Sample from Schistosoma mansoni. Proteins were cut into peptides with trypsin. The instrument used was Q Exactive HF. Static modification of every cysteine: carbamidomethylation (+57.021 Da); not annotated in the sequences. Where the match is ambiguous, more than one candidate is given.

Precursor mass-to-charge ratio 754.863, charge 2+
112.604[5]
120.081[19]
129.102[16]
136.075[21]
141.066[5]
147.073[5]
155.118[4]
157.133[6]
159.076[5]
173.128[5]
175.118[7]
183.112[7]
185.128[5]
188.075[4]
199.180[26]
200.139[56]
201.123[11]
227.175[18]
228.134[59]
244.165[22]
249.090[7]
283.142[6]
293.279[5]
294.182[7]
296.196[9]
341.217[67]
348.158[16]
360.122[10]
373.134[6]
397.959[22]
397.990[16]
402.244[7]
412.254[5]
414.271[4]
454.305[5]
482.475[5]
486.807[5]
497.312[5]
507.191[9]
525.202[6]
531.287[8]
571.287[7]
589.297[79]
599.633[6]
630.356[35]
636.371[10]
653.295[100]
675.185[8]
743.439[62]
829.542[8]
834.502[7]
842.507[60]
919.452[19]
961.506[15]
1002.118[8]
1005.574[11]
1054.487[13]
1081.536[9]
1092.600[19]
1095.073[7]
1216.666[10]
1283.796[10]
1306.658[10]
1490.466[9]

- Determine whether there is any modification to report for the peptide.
  None to report.

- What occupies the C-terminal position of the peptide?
  That is arginine (R).

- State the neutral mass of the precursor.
  Take the m/z, subtract 1.00728, multiply what remains by 2, and you get 1507.711 Da.

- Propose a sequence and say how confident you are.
  ADDDSYVIVENLR
Match probability: 99%
Could also be: none

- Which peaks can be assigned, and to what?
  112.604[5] unknown
120.081[19] unknown
129.102[16] unknown
136.075[21] imm. Y
141.066[5] unknown
147.073[5] unknown
155.118[4] unknown
157.133[6] unknown
159.076[5] a2
173.128[5] unknown
175.118[7] y1
183.112[7] unknown
185.128[5] unknown
188.075[4] unknown
199.180[26] unknown
200.139[56] unknown
201.123[11] unknown
227.175[18] unknown
228.134[59] unknown
244.165[22] unknown
249.090[7] unknown
283.142[6] unknown
293.279[5] unknown
294.182[7] unknown
296.196[9] unknown
341.217[67] unknown
348.158[16] unknown
360.122[10] unknown
373.134[6] unknown
397.959[22] unknown
397.990[16] unknown
402.244[7] y3
412.254[5] unknown
414.271[4] unknown
454.305[5] unknown
482.475[5] unknown
486.807[5] unknown
497.312[5] unknown
507.191[9] unknown
525.202[6] unknown
531.287[8] y4
571.287[7] unknown
589.297[79] unknown
599.633[6] unknown
630.356[35] y5
636.371[10] unknown
653.295[100] unknown
675.185[8] unknown
743.439[62] y6
829.542[8] unknown
834.502[7] unknown
842.507[60] y7
919.452[19] unknown
961.506[15] unknown
1002.118[8] unknown
1005.574[11] y8
1054.487[13] unknown
1081.536[9] unknown
1092.600[19] y9
1095.073[7] unknown
1216.666[10] unknown
1283.796[10] unknown
1306.658[10] unknown
1490.466[9] unknown

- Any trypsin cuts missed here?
  No, none.

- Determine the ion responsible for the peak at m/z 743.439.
  The peak at m/z 743.439 comes from y6, that is, the last 6 residues (IVENLR), charge 1+.